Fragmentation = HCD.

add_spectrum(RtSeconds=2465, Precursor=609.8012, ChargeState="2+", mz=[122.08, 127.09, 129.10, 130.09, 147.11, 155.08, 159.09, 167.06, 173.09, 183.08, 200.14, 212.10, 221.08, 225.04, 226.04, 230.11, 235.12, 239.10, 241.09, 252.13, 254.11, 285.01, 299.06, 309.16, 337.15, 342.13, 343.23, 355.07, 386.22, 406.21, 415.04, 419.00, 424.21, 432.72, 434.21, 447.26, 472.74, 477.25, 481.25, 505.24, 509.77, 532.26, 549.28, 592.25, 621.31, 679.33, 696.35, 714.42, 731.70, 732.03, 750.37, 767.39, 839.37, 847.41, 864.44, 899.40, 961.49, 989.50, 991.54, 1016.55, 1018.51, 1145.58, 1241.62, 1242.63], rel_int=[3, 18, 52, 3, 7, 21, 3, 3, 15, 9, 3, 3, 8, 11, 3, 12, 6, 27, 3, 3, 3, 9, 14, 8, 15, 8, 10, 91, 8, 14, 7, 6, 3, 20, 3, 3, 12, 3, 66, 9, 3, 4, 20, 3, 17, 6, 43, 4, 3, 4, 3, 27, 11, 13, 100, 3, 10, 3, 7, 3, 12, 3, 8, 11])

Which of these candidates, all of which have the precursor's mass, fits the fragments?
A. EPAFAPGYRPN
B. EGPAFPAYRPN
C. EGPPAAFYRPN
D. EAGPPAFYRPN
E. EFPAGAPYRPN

The answer is D. How many b and y ions match? 4 for A, 6 for B, 6 for C, 11 for D and 4 for E.

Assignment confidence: very strong
Peak identities:
ion	m/z
int GP-CO	127.09
int GP	155.08
a2	173.09
b2-H2O	183.08
y2-H2O	212.10
y2	230.11
int GPP	252.13
b4-H2O	337.15
y3	386.22
y7-NH3^2	424.21
y7^2	432.72
b5-H2O	434.21
y8-NH3^2	472.74
y8^2	481.25
b6-H2O	505.24
y9^2	509.77
y4-NH3	532.26
y4	549.28
y5-NH3	679.33
y5	696.35
y6-NH3	750.37
y6	767.39
y7-NH3	847.41
y7	864.44
y8	961.49
y9	1018.51